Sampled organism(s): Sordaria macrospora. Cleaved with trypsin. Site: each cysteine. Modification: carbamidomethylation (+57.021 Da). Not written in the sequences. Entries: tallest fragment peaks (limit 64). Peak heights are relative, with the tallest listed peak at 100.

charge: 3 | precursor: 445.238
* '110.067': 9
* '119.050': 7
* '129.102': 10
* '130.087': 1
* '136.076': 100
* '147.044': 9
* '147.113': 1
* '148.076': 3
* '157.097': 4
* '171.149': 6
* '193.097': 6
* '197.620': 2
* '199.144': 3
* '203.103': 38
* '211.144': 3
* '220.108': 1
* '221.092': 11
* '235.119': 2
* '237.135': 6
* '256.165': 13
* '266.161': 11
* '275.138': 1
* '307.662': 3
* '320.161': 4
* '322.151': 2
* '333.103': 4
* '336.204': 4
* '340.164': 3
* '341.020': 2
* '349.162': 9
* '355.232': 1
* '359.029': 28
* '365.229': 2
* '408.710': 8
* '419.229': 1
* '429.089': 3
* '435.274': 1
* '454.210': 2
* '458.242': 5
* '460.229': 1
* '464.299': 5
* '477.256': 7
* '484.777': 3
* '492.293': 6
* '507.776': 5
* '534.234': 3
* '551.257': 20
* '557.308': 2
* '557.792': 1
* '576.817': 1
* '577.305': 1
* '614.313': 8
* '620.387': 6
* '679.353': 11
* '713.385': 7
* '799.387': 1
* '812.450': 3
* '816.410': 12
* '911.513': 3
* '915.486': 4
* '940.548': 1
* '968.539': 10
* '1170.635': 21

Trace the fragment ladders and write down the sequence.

With a charge of 3+, the precursor at m/z 445.238 amounts to 1332.692 Da as a neutral molecule.

Stepping through the y ions from the C-terminus, beginning from water plus a proton (19.018):
y2 203.103: +184.085 = maybe P + S; order not shown
y3 340.164: +137.061 = H
y4 454.210: +114.046 = N
y5 551.257: +97.047 = P
y6 679.353: +128.096 = K
y7 816.410: +137.057 = H
y8 915.486: +99.076 = V
y? 1170.635: +255.149 = residues not identified by this step
Subtracting the last y ion from MH+: 163.06 = Y

b ions read from the N-terminal end; the starting point is a proton (1.007):
b2 221.092: +220.085 = maybe G + Y; order not shown
b3 320.161: +99.069 = V
b4 419.229: +99.068 = V

From b 221.092, y 1170.635 and the neutral mass: 57.02 = G

The steps fix YGVVVHKPNH<gap 184.085>, where a mass stands for residues that they leave open.

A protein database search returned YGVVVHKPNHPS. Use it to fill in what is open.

PS weighs 184.085, for the gap of 184.085.
Its calculated mass is 1332.694 Da, and the precursor gives 1332.692.

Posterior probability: 99%
Annotated peaks:
129.102,int. GV-CO
136.076,immonium Y
157.097,int. GV
171.149,int. VV-CO
193.097,a2
199.144,int. VV
203.103,y2
221.092,b2
235.119,int. HP
237.135,int. VH
256.165,int. GVV
266.161,int. HK
320.161,b3
322.151,y3-H2O
336.204,int. VVH
340.164,y3
349.162,int. PNH
355.232,int. GVVV
365.229,int. VHK
408.710,y7^2
419.229,b4
435.274,int. VVVH
454.210,y4
458.242,y8^2
464.299,int. VVHK
477.256,int. HKPN
507.776,y9^2
534.234,y5-NH3
551.257,y5
557.308,y10^2
557.792,b10-NH3^2
576.817,y11-H2O^2
577.305,y11-NH3^2
679.353,y6
799.387,y7-NH3
816.410,y7
915.486,y8
1170.635,y11